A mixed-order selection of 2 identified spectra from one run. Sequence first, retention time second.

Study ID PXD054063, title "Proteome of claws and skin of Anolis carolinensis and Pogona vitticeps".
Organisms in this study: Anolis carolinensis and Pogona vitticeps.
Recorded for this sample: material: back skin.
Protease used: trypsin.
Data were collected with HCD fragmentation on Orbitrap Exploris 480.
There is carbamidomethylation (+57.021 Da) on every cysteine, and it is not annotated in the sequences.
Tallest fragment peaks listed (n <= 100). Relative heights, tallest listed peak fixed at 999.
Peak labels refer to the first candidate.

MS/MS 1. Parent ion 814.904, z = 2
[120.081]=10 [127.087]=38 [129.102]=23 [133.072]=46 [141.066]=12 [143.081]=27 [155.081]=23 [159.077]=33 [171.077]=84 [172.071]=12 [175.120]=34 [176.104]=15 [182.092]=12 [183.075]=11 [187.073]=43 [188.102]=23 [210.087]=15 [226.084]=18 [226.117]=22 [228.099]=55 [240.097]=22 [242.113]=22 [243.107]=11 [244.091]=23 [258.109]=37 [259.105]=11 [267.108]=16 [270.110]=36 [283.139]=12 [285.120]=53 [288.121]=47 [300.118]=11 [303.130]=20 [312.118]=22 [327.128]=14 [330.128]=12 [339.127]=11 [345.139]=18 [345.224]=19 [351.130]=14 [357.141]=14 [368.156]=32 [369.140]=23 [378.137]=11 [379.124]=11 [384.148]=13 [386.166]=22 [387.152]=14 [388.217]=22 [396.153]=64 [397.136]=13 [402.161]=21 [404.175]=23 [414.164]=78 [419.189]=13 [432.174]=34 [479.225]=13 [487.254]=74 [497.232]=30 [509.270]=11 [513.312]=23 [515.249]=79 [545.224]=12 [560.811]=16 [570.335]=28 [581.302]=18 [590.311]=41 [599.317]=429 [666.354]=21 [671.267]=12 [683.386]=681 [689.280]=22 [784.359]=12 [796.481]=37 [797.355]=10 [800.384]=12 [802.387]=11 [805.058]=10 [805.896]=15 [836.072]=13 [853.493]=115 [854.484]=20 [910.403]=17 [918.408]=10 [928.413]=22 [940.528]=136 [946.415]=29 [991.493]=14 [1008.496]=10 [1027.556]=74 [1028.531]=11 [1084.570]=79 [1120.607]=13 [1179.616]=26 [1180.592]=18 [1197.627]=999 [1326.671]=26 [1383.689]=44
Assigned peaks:
y13	1197.63
y7	683.39
y13++	599.32
y10	940.53
y9	853.49
internal P[Oxidation]G	171.08
y12	1084.57
internal P[Oxidation]GSSGL	515.25
b5-H2O	414.16
y11	1027.56
b3-H2O	228.10
b4-H2O	285.12
internal TGE	288.12
y15	1383.69
internal GE	187.07
y13-H2O++	590.31
internal GP-CO	127.09
internal P[Oxidation]GS	258.11
internal TGE-H2O	270.11
b5	432.17
y1	175.12
internal TG	159.08
b11	946.42
y6	570.34
internal P[Oxidation]G-CO	143.08
y14	1326.67
y13-H2O	1179.62
y5	513.31
internal GP	155.08
internal P[Oxidation]GS-H2O	240.10
b11-H2O	928.41
b8	689.28
internal GPA	226.12
y7-NH3	666.35
internal P[Oxidation]GSSG	402.16
b4	303.13
y3	345.22
y13-NH3	1180.59
internal P[Oxidation]GSS	345.14
precursor-H2O++	805.90
internal EP[Oxidation]GS	387.15
internal GEP[Oxidation]G	357.14
b8-H2O	671.27
internal TG-H2O	141.07
internal GPAG	283.14
b6	545.22
internal P[Oxidation]GPAGL	509.27
internal GEP[Oxidation]	300.12
Leading candidate: GSTGEP[Oxidation]GSSGLP[Oxidation]GPAGLR
Match probability: 90%
Recorded at 37.9 min

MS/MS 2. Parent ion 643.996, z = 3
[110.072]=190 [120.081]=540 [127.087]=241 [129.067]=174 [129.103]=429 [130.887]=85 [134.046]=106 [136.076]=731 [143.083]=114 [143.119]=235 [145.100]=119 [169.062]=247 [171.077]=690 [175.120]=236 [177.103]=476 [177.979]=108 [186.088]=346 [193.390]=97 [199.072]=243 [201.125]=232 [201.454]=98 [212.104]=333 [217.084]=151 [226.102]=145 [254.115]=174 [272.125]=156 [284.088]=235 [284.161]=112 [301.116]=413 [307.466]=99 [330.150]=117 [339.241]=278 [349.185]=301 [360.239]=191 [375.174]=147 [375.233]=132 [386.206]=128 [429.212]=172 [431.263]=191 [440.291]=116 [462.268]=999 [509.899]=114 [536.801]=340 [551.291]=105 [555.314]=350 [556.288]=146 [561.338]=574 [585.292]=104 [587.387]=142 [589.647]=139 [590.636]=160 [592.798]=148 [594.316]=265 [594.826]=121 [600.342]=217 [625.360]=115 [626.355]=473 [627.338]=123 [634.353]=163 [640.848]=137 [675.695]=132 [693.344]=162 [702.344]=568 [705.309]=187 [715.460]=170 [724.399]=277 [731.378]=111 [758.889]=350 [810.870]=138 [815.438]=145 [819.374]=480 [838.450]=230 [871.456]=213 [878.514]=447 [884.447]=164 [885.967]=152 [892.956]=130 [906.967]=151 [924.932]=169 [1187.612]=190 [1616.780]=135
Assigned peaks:
Y immonium	136.08
y12++	702.34
y7	878.51
b3	301.12
y13++	758.89
b2	186.09
y9++	536.80
y10++	594.32
b2-NH3	169.06
y1	175.12
b3-NH3	284.09
H immonium	110.07
y10	1187.61
y6	715.46
y12-H2O++	693.34
y14++	815.44
y5	587.39
y3	375.23
internal QVIV	440.29
Leading candidate: GQDLIDTN[Deamidated]GHYQVIVTR
Match probability: 99%
Recorded at 55.6 min